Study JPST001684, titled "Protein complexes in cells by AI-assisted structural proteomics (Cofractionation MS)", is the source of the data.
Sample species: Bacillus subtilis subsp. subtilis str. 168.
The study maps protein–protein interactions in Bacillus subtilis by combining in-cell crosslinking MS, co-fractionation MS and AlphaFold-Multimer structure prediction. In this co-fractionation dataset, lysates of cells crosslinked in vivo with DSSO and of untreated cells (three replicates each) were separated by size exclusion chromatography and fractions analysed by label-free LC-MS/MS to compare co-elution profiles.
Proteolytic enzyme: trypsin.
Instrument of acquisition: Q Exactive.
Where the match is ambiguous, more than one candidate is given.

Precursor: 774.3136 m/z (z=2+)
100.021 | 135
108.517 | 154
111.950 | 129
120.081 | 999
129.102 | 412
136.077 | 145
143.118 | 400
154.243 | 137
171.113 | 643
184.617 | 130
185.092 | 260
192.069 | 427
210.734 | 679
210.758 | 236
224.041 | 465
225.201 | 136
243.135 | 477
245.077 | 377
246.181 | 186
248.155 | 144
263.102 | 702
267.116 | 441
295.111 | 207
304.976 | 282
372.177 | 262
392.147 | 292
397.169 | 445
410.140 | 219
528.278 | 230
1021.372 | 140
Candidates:
1. M(ox)FDYAFDNFSM(ox)K	60%
Ion assignments: {"120.08": "F immonium", "129.10": "y1-H2O", "136.08": "Y immonium", "267.12": "a2", "295.11": "b2", "410.14": "b3"}